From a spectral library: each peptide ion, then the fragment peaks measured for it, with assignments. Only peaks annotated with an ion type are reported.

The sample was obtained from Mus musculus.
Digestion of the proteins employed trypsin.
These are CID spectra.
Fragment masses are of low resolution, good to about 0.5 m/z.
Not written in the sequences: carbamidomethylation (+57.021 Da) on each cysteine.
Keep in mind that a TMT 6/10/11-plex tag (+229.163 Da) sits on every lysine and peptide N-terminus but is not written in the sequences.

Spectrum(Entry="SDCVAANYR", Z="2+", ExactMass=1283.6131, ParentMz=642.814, mz=[317.3,432.3,633.9,691.3,762.3,833.2,853.5,947.5,968.3,1110.6], intensity=[8,74,91,30,37,24,100,38,14,15], ion=["b1","b2","precursor-H2O(2+)","b4","b5","b6","y7","b7","y8","b8"])
Est. probability: 0.99

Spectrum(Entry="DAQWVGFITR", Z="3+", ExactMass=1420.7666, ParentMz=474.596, mz=[346.7,365.7,389.2,415.2,443.7,517.3,536.1,537.2,544.0,573.7,593.1,594.1,624.1,692.1,730.1,731.1], intensity=[8,12,4,100,20,6,9,2,4,6,56,16,2,3,14,3], ion=["y6(2+)","b4(2+)","y3","b5(2+)","b6(2+)","b7(2+)","y4","y4 13C","b3","b8(2+)","y5","y5 13C","b9(2+)","y6","b4","b4 13C"])
Est. probability: 0.99